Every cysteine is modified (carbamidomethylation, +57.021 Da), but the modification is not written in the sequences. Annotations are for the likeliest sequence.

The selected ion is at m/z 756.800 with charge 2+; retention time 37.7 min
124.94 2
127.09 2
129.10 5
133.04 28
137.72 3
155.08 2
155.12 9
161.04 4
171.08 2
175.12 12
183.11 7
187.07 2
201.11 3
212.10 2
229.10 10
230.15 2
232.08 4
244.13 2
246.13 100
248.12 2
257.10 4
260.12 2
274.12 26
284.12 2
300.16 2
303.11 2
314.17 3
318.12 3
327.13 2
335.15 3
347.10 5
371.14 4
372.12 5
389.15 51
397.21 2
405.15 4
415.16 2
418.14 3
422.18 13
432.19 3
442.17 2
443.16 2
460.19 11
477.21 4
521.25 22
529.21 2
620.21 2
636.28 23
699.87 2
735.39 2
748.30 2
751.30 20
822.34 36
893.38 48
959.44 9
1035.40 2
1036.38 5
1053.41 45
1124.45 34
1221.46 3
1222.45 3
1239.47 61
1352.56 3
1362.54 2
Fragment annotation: 175.12 = y1; 335.15 = y2; 422.18 = y3; 521.25 = y4; 636.28 = y5; 751.30 = y6; 822.34 = y7; 893.38 = y8; 1053.41 = y9; 1124.45 = y10; 1239.47 = y11; 1352.56 = y12; 274.12 = b2; 389.15 = b3; 460.19 = b4; 620.21 = b5; 318.12 = y2-NH3; 405.15 = y3-NH3; 1035.40 = y9-H2O; 1036.38 = y9-NH3; 1221.46 = y11-H2O; 1222.45 = y11-NH3; 371.14 = b3-H2O; 442.17 = b4-H2O; 133.04 = a1; 246.13 = a2; 432.19 = a4; 187.07 = int. DA; 232.08 = int. AC; 303.11 = int. ACA; 347.10 = int. DAC; 418.14 = int. DACA
Possible sequences:
  CLDACAADDVSCR - secure, 99%
Modified residues: only the fixed ones
Monoisotopic mass: 1511.5803 Da
Intensity explained: 85%
Cleavages seen: 12 of 12
Neutral mass: 1511.585 Da

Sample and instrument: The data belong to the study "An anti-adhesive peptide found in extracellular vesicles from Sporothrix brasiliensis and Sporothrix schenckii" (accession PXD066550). Taxon: Sporothrix sp. Protein cleavage by trypsin. Spectra were acquired by HCD fragmentation; the instrument was Orbitrap Exploris 480.